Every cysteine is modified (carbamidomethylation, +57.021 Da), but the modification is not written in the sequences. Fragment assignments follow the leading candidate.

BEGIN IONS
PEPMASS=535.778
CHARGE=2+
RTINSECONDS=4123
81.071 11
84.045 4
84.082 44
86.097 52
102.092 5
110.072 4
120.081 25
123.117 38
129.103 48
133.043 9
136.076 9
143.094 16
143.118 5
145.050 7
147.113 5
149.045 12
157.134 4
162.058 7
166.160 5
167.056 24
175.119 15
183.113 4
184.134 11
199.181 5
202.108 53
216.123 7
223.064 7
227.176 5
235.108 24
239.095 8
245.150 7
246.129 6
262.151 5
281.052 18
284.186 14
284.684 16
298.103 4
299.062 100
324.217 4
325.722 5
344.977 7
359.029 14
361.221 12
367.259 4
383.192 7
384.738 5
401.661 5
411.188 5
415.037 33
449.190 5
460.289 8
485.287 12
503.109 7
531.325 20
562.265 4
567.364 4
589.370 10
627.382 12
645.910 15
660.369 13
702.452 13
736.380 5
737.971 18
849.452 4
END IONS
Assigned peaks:
ion	m/z
imm. L/I	86.097
y5	531.325
y1	175.119
y6	660.369
y3	361.221
y4	460.289
a4	383.192
y2	262.151
b4	411.188
a1	84.045
b3	298.103
Suggested sequence: (pyro)-QADLEAVVSR
Match probability: 99%
Mods: cyclisation to pyroglutamate on the N-terminus | Elemental formula: C45H75N13O17 | Calculated mass: 1069.5404 Da | Bonds covered: 7 of 9 | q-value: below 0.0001 | Measured neutral mass: 1069.541 Da | Residues whose order the peaks leave open: Q1-D3

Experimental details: The biological material was derived from Ectocarpus siliculosus. Sample details: strain: Ec32; material: histones from isolated nuclei; extract: acid-extracted histones, SDS-PAGE gel band, protease digest. Proteins were cut into peptides with trypsin. Instrument: Q Exactive HF-X (fragmentation by HCD).